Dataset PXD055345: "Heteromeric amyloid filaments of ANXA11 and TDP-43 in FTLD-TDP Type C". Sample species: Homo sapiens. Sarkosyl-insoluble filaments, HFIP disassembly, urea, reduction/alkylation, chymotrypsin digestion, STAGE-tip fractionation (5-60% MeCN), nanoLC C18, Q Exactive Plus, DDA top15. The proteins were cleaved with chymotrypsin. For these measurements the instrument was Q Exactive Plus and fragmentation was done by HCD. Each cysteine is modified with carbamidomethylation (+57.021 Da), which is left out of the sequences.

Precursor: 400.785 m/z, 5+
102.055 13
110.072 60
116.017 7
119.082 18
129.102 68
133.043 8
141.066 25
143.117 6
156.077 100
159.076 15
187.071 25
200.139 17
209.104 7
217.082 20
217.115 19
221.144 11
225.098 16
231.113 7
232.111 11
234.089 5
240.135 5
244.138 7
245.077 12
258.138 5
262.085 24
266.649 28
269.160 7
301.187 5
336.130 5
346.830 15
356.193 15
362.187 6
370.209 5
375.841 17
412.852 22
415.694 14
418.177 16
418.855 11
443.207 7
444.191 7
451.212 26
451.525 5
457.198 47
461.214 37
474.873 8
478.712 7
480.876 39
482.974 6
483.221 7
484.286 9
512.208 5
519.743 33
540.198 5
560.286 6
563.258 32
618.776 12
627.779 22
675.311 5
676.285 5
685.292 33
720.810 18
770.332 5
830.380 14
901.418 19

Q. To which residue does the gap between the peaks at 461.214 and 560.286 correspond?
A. Observed 99.072, residue mass 99.068, matched to valine (V).

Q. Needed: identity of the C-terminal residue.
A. Histidine (H).

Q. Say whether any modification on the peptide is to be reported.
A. No modification to report.

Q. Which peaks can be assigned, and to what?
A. 156.077 (y1); 110.072 (H immonium); 457.198 (y12 3+); 480.876 (y13 3+); 461.214 (b4); 519.743 (y9 2+); 685.292 (y12 2+); 563.258 (y10 2+); 451.212 (y8 2+); 187.071 (internal-AD); 262.085 (internal-TC); 627.779 (y11 2+); 217.082 (internal-ES); 901.418 (y8); 720.810 (y13 2+); 200.139 (b2); 375.841 (y10 3+); 418.177 (internal-CEK); 225.098 (internal-SH); 356.193 (y3); 159.076 (internal-AD-CO); 346.830 (y9 3+); 830.380 (y7); 415.694 (y7 2+); 102.055 (E immonium); 618.776 (y11-H2O 2+); 245.077 (internal-DE); 418.855 (y11 3+); 484.286 (y4); 133.043 (C(cam) immonium); 231.113 (b4 2+); 269.160 (y2); 443.207 (b4-H2O); 209.104 (internal-HA); 444.191 (b4-NH3); 560.286 (b5); 234.089 (internal-TC-CO); 301.187 (b3); 676.285 (y12-H2O 2+)

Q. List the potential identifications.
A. AKTCVADESHAGCEKSLH, probability 99%

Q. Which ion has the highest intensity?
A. Peak m/z 156.077 -> y1: the last residue (H), charge 1+.

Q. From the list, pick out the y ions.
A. y1, y2, y3, y4, y7, y8, y9, y10, y11, y12 and y13.

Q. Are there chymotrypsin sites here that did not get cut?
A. 1 in total, after L17.